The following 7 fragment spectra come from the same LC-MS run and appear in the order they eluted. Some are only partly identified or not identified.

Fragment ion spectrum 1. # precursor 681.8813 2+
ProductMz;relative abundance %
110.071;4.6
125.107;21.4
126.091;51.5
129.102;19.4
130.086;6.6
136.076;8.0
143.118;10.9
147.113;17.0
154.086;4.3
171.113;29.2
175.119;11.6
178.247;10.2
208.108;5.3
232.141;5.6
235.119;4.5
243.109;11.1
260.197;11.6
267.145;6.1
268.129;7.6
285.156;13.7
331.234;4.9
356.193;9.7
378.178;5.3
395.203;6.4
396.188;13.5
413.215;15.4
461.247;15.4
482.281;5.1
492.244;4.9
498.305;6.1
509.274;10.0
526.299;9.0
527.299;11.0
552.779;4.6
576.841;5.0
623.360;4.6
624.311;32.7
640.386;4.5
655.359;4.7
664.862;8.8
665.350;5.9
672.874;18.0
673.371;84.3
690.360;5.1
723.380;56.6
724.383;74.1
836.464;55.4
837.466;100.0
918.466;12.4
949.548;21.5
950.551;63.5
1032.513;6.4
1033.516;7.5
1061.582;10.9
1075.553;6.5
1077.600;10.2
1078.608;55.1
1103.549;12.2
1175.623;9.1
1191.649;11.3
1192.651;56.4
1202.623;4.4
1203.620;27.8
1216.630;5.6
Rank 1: K[Carbamyl]NQLIVYTQGR
Chance of being right: 40%
Other candidates: [Carbamyl]-KNQLIVYTQGR - 20%
Labelled peaks (best match):
y1 175.12
y2 232.14
y4 461.25
y5 624.31
y6 723.38
y7 836.46
y8 949.55
y9 1077.60
y10 1191.65
b4 527.30
precursor-18(2+) 672.87
precursor-17(2+) 673.37
int. NQL 356.19
int. VYTQ 492.24
imm. Y 136.08

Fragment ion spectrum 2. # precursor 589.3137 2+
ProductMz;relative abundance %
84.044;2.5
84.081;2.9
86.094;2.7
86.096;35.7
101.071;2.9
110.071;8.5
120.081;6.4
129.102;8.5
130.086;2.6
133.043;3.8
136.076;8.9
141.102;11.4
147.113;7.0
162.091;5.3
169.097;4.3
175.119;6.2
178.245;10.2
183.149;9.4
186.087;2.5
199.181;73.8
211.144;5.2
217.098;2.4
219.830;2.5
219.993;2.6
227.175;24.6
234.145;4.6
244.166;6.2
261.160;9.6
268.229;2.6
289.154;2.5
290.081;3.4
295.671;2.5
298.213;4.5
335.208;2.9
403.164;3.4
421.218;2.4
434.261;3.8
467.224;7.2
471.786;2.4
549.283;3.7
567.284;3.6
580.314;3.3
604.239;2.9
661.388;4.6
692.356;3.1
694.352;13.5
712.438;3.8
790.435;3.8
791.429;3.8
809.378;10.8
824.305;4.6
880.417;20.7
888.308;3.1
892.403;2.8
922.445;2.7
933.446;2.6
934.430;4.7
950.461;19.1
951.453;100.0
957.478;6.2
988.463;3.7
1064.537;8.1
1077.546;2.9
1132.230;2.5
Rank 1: unassigned

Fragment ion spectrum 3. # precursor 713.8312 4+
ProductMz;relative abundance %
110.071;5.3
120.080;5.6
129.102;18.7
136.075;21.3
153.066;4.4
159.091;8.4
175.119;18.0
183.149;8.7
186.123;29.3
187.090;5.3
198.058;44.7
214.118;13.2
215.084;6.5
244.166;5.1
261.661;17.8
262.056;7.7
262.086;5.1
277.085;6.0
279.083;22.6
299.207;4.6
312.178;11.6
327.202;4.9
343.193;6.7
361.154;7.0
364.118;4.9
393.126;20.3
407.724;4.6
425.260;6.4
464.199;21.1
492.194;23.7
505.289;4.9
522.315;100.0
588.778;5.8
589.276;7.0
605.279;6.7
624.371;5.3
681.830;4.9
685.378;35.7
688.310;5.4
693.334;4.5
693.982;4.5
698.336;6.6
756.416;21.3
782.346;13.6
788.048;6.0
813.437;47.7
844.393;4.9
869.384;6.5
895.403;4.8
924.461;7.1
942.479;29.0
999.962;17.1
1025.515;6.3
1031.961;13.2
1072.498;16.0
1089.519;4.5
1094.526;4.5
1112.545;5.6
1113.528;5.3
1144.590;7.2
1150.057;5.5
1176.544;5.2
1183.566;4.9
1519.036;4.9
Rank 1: MM[Oxidation]NVIGKPIDGM[Dioxidation]EDLSMEGAYPIHR
Chance of being right: 50%
Other candidates: M[Oxidation]MNVIGKPIDGMEDLSM[Dioxidation]EGAYPIHR - 20%; M[Oxidation]MNVIGKPIDGM[Dioxidation]EDLSMEGAYPIHR - 20%
Source protein: ATP synthase subunit beta (atpD, A0A0H5B424)
Labelled peaks (best match):
y1 175.12
y2 312.18
y3 425.26
y4 522.32
y4(2+) 261.66
y5 685.38
y5(2+) 343.19
y6 756.42
y7 813.44
y8 942.48
y15(2+) 869.38
y18(2+) 1031.96
y18(3+) 688.31
b2 279.08
b3 393.13
b4 492.19
b5 605.28
y4-17 505.29
y8-18 924.46
b2-64 215.08
a4 464.20
int. GK 186.12
int. NV 214.12
int. M[Oxidation]N 262.09
int. IGK 299.21
int. NVI 327.20
int. M[Oxidation]NV 361.15
imm. H 110.07
imm. Y 136.08

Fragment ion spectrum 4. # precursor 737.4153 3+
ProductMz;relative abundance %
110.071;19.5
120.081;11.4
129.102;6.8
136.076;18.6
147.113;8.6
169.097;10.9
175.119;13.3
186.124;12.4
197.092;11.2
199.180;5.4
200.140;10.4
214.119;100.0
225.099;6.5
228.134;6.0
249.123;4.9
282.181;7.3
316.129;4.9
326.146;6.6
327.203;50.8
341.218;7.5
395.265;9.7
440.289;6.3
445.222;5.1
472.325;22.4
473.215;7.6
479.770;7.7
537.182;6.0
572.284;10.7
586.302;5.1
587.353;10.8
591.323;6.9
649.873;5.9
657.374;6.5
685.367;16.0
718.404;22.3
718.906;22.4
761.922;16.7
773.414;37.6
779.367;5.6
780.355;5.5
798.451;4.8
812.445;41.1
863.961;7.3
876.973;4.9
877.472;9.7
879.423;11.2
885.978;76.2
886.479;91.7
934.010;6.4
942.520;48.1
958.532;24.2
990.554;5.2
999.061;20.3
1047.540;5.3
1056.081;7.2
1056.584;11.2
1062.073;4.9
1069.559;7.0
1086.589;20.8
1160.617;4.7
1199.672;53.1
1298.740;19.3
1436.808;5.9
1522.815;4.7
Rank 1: VNLLFTSHVLQK[Carbamidomethyl]GEDAILR
Chance of being right: 75%
Labelled peaks:
y1 175.12
y4 472.33
y7 773.41
y8 958.53
y8(2+) 479.77
y9 1086.59
y10 1199.67
y11 1298.74
y11(2+) 649.87
y12(2+) 718.40
y13(2+) 761.92
y15(2+) 885.98
y16(2+) 942.52
y17(2+) 999.06
y18(2+) 1056.08
b2 214.12
b3 327.20
b4 440.29
b5 587.35
b14(2+) 812.45
y9-17 1069.56
y15-18(2+) 876.97
y15-17(2+) 877.47
y16-17(2+) 934.01
y17-17(2+) 990.55
b2-17 197.09
a2 186.12
int. NL-28 200.14
int. SH 225.10
int. NL 228.13
int. FT 249.12
int. TSH 326.15
int. NLL 341.22
int. FTSH 473.22
imm. H 110.07
imm. F 120.08
y12(2+)+i 718.91
y15(2+)+i 886.48
y18(2+)+i 1056.58

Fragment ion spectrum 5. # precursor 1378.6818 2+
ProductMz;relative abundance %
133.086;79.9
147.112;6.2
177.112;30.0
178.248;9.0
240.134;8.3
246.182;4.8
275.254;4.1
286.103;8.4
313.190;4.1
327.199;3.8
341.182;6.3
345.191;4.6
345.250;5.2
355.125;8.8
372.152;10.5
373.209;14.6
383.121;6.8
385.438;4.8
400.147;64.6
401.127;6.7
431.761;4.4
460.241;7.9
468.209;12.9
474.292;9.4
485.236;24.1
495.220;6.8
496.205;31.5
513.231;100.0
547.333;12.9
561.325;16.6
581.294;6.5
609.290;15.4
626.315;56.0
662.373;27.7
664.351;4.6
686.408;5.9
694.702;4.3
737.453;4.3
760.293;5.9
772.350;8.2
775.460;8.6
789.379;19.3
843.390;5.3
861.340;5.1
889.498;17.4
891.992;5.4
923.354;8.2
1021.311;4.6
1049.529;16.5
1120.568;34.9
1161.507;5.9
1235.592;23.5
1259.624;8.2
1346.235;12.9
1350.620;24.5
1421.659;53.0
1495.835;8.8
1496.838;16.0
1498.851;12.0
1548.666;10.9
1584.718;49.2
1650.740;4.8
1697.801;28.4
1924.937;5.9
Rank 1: M[Oxidation]ILAKSGDNILYADDAC[Carbamidomethyl]NITSEVVK
Chance of being right: 99%
Molecular formula: C117H194N30O42S2
Calculated mass: 2755.3408 Da
Cleavages seen: 16 of 24
Labelled peaks:
y1 147.11
y2 246.18
y3 345.25
y4 474.29
y5 561.33
y6 662.37
y7 775.46
y8 889.50
y9 1049.53
y10 1120.57
y11 1235.59
y12 1350.62
y13 1421.66
y14 1584.72
y15 1697.80
y17 1924.94

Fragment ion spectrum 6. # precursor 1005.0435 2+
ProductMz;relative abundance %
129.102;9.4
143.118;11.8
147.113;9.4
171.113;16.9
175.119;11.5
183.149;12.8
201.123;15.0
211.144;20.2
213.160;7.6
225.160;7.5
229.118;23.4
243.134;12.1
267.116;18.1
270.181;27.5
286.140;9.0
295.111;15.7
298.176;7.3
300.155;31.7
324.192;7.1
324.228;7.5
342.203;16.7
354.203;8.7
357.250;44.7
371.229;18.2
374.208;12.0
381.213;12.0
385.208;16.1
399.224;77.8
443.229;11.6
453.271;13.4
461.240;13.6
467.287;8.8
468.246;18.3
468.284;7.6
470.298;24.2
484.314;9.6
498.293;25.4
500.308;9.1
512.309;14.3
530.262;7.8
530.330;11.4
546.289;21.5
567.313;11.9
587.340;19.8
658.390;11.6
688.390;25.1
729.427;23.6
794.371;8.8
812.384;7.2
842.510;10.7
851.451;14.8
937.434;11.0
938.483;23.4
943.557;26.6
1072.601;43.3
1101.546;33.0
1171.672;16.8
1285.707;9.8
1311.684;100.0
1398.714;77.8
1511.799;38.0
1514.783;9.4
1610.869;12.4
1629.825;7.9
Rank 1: VGIEVLSPIYSYTSE[Methyl]PIK
Chance of being right: 90%
Molecular formula: C94H149N19O29
Calculated mass: 2008.0769 Da
Cleavages seen: 13 of 17
Labelled peaks:
y1 147.11
y3 357.25
y4 500.31
y5 587.34
y6 688.39
y7 851.45
y8 938.48
y9 1101.55
y11 1311.68
y12 1398.71
y13 1511.80
y14 1610.87
b3 270.18
b4 399.22
b5 498.29
b4-18 381.21
a2 129.10
a4 371.23
a5 470.30
int. GI-28 143.12
int. GI 171.11
int. PI-28 183.15
int. LS 201.12
int. PI 211.14
int. VL 213.16
int. EV 229.12
int. IE 243.13
int. LSP 298.18
int. GIE 300.16
int. IEV-18 324.19
int. IEV 342.20
int. E[Methyl]PI 354.20
int. PIY 374.21
int. SPIY 461.24

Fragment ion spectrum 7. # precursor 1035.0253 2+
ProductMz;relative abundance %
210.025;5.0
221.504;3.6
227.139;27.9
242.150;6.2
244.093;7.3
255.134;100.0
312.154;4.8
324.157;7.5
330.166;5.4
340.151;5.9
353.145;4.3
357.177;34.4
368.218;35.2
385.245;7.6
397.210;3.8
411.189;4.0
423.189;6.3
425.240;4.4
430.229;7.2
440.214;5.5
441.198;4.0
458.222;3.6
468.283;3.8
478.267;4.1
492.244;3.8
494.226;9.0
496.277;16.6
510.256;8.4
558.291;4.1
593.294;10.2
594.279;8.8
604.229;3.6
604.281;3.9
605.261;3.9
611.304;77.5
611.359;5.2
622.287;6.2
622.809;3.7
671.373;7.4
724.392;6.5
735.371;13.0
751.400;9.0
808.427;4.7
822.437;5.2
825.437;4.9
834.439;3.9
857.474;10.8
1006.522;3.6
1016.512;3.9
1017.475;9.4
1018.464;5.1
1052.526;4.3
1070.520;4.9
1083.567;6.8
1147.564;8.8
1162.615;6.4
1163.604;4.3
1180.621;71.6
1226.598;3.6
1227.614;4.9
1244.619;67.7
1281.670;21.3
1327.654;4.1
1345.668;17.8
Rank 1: [Delta:H(2)C(2)]-VELQDITPPESVLQAM[Oxidation]EK
Chance of being right: 90%
Calculated mass: 2068.0398 Da
Cleavages seen: 12 of 17
Labelled peaks:
y3 423.19
y4 494.23
y5 622.29
y6 735.37
y7 834.44
y10 1147.56
y11 1244.62
y11(2+) 622.81
y12 1345.67
b2 255.13
b3 368.22
b4 496.28
b5 611.30
b6 724.39
b7 825.44
y4-64 430.23
y5-64 558.29
y5-18 604.28
y5-17 605.26
y6-64 671.37
y8-64 857.47
y10-64 1083.57
y11-64 1180.62
y11-18 1226.60
y12-64 1281.67
y12-18 1327.65
b4-18 478.27
b5-18 593.29
b5-17 594.28
a2 227.14
a4 468.28
int. LQ 242.15
int. QD 244.09
int. DIT-18 312.15
int. PPE 324.16
int. DIT 330.17
int. LQD 357.18
int. PPES 411.19
int. QDIT 458.22
int. PPESV 510.26

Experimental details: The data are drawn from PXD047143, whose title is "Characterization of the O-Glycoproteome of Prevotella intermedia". Organism(s): Prevotella intermedia ATCC 25611 = DSM 20706. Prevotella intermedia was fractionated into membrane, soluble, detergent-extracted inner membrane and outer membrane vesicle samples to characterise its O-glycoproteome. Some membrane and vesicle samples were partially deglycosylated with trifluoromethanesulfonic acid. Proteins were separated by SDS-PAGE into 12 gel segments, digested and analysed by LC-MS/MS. Sample details: strain: ATCC 25611. Enzyme used for proteolysis: trypsin. These spectra were measured on Orbitrap Fusion Lumos.